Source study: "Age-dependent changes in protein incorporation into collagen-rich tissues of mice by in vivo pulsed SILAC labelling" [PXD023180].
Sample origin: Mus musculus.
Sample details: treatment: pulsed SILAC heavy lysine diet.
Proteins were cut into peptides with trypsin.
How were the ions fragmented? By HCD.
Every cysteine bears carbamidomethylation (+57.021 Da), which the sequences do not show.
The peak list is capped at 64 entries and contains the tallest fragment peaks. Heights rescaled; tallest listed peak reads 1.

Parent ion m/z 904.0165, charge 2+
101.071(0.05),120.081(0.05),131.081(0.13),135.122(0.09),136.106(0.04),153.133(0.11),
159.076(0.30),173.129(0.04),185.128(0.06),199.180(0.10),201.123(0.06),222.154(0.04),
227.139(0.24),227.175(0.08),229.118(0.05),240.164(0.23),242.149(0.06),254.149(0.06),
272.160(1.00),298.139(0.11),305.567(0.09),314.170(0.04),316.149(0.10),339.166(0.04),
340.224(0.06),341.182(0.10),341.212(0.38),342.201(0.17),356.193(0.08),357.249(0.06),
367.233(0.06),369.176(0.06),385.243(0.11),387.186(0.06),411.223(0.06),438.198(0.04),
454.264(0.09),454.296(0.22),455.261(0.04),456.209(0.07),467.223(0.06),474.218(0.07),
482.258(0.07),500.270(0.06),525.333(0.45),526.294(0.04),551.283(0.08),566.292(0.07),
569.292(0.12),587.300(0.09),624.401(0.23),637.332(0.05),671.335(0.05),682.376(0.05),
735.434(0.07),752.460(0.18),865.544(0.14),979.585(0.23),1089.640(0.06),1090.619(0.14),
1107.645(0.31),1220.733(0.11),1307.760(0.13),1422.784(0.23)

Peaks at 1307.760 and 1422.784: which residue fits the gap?
Gap: 115.024 | Match: aspartate (D) | Residue mass: 115.027

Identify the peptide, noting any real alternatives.
SALLDSIQNLQVALTSK[+6.0201]
Estimated confidence: 99%

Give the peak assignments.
{"y1 +K[+6.0201]": 153.13, "y2 +S": 240.16, "y3 +T": 341.21, "y4 +L": 454.30, "y5 +A": 525.33, "y6 +V": 624.40, "y7 +Q": 752.46, "y8 +L": 865.54, "y9 +N": 979.59, "y10 +Q": 1107.65, "y11 +I": 1220.73, "y12 +S": 1307.76, "y13 +D": 1422.78, "b2 +SA": 159.08, "b3 +L": 272.16, "b4 +L": 385.24, "b5 +D": 500.27, "b6 +S": 587.30, "y1-H2O": 135.12, "y1-NH3": 136.11, "y2-H2O": 222.15, "y7-NH3": 735.43, "y10-H2O": 1089.64, "y10-NH3": 1090.62, "b3-H2O": 254.15, "b4-H2O": 367.23, "b5-H2O": 482.26, "b6-H2O": 569.29, "b7-H2O": 682.38, "a2": 131.08, "a4": 357.25, "internal SI-CO": 173.13, "internal AL": 185.13, "internal LL-CO": 199.18, "internal SI": 201.12, "internal LL": 227.18, "internal LD": 229.12, "internal IQ": 242.15, "internal LDS-H2O": 298.14, "internal LDS": 316.15, "internal LLD": 342.20, "internal IQN": 356.19, "internal NLQV": 455.26, "immonium Q": 101.07}

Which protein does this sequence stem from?
Collagen alpha-3(VI) chain (Col6a3, E9PWQ3), residues 2464 to 2480.

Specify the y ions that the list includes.
y1, y2, y3, y4, y5, y6, y7, y8, y9, y10, y11, y12 and y13.

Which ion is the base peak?
The peak at m/z 272.160 belongs to b3, i.e. the first 3 residues (SAL), charge 1+.